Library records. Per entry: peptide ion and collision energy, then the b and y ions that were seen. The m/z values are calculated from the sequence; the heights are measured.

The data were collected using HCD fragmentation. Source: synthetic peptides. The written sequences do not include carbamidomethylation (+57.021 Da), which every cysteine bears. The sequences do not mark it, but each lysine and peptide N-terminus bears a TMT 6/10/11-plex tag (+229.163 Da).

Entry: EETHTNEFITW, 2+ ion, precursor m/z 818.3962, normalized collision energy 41
[589.303 100.00] (b3)
[488.255 58.01] (b2)
[535.751 54.98] (b7²⁺)
[471.230 50.00] (b6²⁺)
[414.208 40.99] (b5²⁺)
[726.362 39.99] (b4)
[359.213 17.00] (b1)
[205.097 16.00] (y1)
[306.145 10.00] (y2)
[827.410 9.00] (b5)
[941.453 7.00] (b6)
[1070.495 6.00] (b7)
[609.285 4.00] (b8²⁺)

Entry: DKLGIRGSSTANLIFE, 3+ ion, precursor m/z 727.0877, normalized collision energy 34
[829.983 100.00] (b12²⁺)
[886.525 30.00] (b13²⁺)
[295.129 27.00] (y2)
[772.962 11.00] (b11²⁺)
[148.060 7.00] (y1)
[943.067 7.00] (b14²⁺)
[345.197 3.00] (b1)
[737.443 3.00] (b10²⁺)
[571.377 2.00] (b6²⁺)

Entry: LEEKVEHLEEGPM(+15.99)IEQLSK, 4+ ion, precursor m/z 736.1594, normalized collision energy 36
[463.308 100.00] (y2)
[617.008 68.99] (b12³⁺)
[662.387 68.99] (b7²⁺)
[584.658 62.01] (b11³⁺)
[576.392 54.00] (y3)
[876.483 52.00] (b11²⁺)
[666.020 46.00] (b13³⁺)
[783.451 42.99] (b9²⁺)
[704.450 41.99] (y4)
[593.858 38.99] (b6²⁺)
[847.972 37.99] (b10²⁺)
[718.929 32.01] (b8²⁺)
[376.276 31.01] (y1)
[833.493 27.00] (y5)
[522.636 24.00] (b9³⁺)
[441.927 22.00] (b7³⁺)
[565.650 13.00] (b10³⁺)
[998.527 10.00] (b13²⁺)
[479.622 9.00] (b8³⁺)
[946.577 9.00] (y6)
[925.009 8.00] (b12²⁺)
[529.337 6.00] (b5²⁺)
[343.254 5.00] (b1)
[746.729 5.00] (b15³⁺)
[1186.708 5.00] (b6)
[472.297 4.00] (b2)
[479.802 4.00] (b4²⁺)
[601.339 3.00] (b3)
[703.715 3.00] (b14³⁺)
[1119.590 3.00] (b15²⁺)
[958.597 2.00] (b4)
[1057.666 2.00] (b5)
[1323.767 2.00] (b7)
[232.158 1.00] (y2²⁺)
[595.836 1.00] (y8²⁺)
[789.415 1.00] (b16³⁺)
[1055.069 1.00] (b14²⁺)
[1183.619 1.00] (b16²⁺)

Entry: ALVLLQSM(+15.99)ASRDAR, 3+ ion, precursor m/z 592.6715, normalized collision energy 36
[246.156 100.00] (y2)
[626.444 29.00] (b4)
[765.929 22.00] (b12²⁺)
[513.360 21.00] (b3)
[739.528 15.00] (b5)
[175.119 14.00] (y1)
[414.291 9.00] (b2)
[301.207 7.00] (b1)
[338.180 3.00] (y6²⁺)
[867.586 3.00] (b6)
[259.146 2.00] (y4²⁺)
[361.183 2.00] (y3)
[801.448 2.00] (b13²⁺)
[302.662 1.00] (y5²⁺)

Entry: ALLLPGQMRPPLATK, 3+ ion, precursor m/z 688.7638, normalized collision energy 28
[712.916 100.00] (y11²⁺)
[640.460 75.59] (b4)
[605.371 68.31] (b9²⁺)
[855.550 68.31] (y6)
[527.375 51.22] (b3)
[769.458 43.90] (y12²⁺)
[428.279 36.60] (y6²⁺)
[301.207 31.71] (b1)
[414.291 31.71] (b2)
[826.000 31.71] (y13²⁺)
[882.542 29.27] (y14²⁺)
[376.276 21.95] (y1)
[1424.824 14.64] (y11)
[758.497 12.19] (y5)
[477.323 9.75] (y2)
[548.361 9.75] (y3)
[845.008 7.32] (b14²⁺)
[664.390 4.88] (y10²⁺)
[1053.633 4.88] (b8)
[379.752 2.44] (y5²⁺)

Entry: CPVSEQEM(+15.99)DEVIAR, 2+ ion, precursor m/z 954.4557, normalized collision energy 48
[390.201 100.00] (b1)
[175.119 81.01] (y1)
[587.351 54.00] (y5)
[586.322 32.01] (b3)
[458.309 26.00] (y4)
[673.354 21.00] (b4)
[246.156 20.00] (y2)
[802.397 17.00] (b5)
[487.254 15.00] (b2)
[359.240 10.00] (y3)
[702.378 8.00] (y6)
[930.455 8.00] (b6)
[1059.498 4.00] (b7)

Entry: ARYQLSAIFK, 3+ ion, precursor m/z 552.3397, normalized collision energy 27
[523.344 100.00] (y2)
[566.837 62.01] (b8²⁺)
[376.276 40.99] (y1)
[510.295 39.99] (b7²⁺)
[636.428 28.00] (y3)
[474.777 22.00] (b6²⁺)
[707.465 17.00] (y4)
[431.261 16.00] (b5²⁺)
[794.497 16.00] (y5)
[374.719 15.00] (b4²⁺)
[640.372 13.00] (b9²⁺)
[620.372 6.00] (b3)
[1019.584 5.00] (b7)
[229.158 4.00] (b2²⁺)

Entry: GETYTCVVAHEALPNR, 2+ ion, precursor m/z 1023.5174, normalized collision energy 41
[416.234 100.00] (b2)
[175.119 93.99] (y1)
[570.336 93.99] (y5)
[941.424 87.01] (b6)
[386.215 77.98] (y3)
[517.282 71.00] (b3)
[1040.492 68.99] (b7)
[1139.560 58.98] (b8)
[1210.598 56.01] (b9)
[781.393 49.00] (b5)
[738.853 46.00] (b11²⁺)
[287.192 45.00] (b1)
[680.345 41.99] (b4)
[907.474 37.01] (y8)
[699.378 33.01] (y6)
[499.299 29.00] (y4)
[836.437 29.00] (y7)
[1006.543 22.00] (y9)
[1529.753 21.00] (y13)
[774.372 18.99] (b12²⁺)

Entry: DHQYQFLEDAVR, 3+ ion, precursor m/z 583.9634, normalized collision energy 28
[451.222 100.00] (b5²⁺)
[305.661 91.02] (b3²⁺)
[849.446 66.99] (y7)
[702.378 56.98] (y6)
[589.294 52.98] (y5)
[482.256 46.00] (b2)
[387.193 42.99] (b4²⁺)
[524.756 37.99] (b6²⁺)
[610.315 32.01] (b3)
[977.505 27.00] (y8)
[460.251 21.00] (y4)
[773.378 20.00] (b4)
[345.224 16.00] (y3)
[175.119 15.00] (y1)
[1140.568 13.00] (y9)
[901.437 10.00] (b5)
[581.298 9.00] (b7²⁺)
[645.819 4.00] (b8²⁺)
[241.632 3.00] (b2²⁺)
[274.187 3.00] (y2)
[351.693 3.00] (y6²⁺)
[634.817 3.00] (y10²⁺)